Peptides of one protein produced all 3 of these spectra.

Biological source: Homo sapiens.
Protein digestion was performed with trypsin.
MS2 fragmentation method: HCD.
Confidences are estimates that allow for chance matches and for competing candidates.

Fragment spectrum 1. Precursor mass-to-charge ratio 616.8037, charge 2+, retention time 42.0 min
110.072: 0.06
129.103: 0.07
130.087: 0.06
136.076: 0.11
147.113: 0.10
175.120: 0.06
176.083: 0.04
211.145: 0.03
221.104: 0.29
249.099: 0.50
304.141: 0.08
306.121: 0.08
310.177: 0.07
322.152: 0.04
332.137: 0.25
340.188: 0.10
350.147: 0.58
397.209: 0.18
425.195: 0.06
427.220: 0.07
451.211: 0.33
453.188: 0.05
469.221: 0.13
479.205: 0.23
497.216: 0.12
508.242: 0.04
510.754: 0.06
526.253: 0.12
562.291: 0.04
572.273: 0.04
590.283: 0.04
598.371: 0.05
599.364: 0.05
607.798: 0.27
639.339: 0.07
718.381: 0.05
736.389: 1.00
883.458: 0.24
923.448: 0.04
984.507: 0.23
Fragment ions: 147.113 (y1+), 310.177 (y2+), 397.209 (y3+), 526.253 (y4+), 639.339 (y5+), 736.389 (y6+), 883.458 (y7+), 984.507 (y8+), 249.099 (b2+), 350.147 (b3+), 497.216 (b4+), 129.103 (y1-H2O+), 130.087 (y1-NH3+), 508.242 (y4-H2O+), 718.381 (y6-H2O+), 332.137 (b3-H2O+), 479.205 (b4-H2O+), 221.104 (a2+), 322.152 (a3+), 469.221 (a4+), 607.798 (p-H2O++), 211.145 (internal PL), 340.188 (internal PLE), 427.220 (internal PLES), 590.283 (internal PLESY), 110.072 (imm. H), 136.076 (imm. Y)
First choice: [Gln->pyro-Glu]-QHTFPLESYK, probability 0.99

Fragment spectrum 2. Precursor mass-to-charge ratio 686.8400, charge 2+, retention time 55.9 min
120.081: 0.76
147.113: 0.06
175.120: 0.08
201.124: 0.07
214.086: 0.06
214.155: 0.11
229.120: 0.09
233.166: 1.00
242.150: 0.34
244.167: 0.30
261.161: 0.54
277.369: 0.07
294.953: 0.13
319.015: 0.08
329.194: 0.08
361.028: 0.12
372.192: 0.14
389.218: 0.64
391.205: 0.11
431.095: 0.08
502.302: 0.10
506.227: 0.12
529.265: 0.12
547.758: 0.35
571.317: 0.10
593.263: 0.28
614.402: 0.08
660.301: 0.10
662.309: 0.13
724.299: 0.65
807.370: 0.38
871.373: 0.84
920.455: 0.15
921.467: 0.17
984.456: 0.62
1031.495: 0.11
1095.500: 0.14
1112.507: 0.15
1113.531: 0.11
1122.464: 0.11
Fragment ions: 147.113 (y1+), 244.167 (y2+), 391.205 (y3+), 506.227 (y4+), 593.263 (y5+), 724.299 (y6+), 871.373 (y7+), 984.456 (y8+), 1112.507 (y9+), 261.161 (b2+), 389.218 (b3+), 502.302 (b4+), 529.265 (y5-CH4SO+), 660.301 (y6-CH4SO+), 807.370 (y7-CH4SO+), 920.455 (y8-CH4SO+), 1095.500 (y9-NH3+), 547.758 (y9-H2O++), 372.192 (b3-NH3+), 233.166 (a2+), 214.155 (internal LQ-CO), 242.150 (internal LQ), 120.081 (imm. F)
First choice: FLQLFMSDM[Oxidation]PK, probability 0.99

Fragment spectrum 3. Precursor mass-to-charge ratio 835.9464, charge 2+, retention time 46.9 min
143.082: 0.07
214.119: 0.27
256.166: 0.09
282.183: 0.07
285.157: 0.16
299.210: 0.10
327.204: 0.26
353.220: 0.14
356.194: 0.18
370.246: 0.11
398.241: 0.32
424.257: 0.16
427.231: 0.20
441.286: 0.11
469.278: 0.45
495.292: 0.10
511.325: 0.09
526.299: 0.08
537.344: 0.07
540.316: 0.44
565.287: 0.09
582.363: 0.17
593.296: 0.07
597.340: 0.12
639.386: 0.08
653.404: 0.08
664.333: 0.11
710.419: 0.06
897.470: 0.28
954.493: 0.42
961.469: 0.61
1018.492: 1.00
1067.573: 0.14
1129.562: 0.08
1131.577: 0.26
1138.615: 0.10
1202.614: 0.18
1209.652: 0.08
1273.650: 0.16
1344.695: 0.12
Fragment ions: 593.296 (y5+), 664.333 (y6+), 961.469 (y9+), 1018.492 (y10+), 1131.577 (y11+), 1202.614 (y12+), 1273.650 (y13+), 1344.695 (y14+), 143.082 (b2+), 214.119 (b3+), 327.204 (b4+), 398.241 (b5+), 469.278 (b6+), 540.316 (b7+), 653.404 (b8+), 710.419 (b9+), 897.470 (y9-CH4SO+), 954.493 (y10-CH4SO+), 1067.573 (y11-CH4SO+), 1138.615 (y12-CH4SO+), 1209.652 (y13-CH4SO+), 299.210 (a4+), 370.246 (a5+), 441.286 (a6+), 256.166 (internal AAL)
First choice: AAALAAALGPAEAGM[Oxidation]LEK, probability 0.99

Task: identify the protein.
5'-AMP-activated protein kinase subunit gamma-2 (PRKAG2, Q9UGJ0).

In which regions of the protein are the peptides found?
QHTFPLESYK (172-181), AAALAAALGPAEAGMLEK (228-245), FLQLFMSDMPK (407-417).

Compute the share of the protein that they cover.
39 of its 569 residues (7%).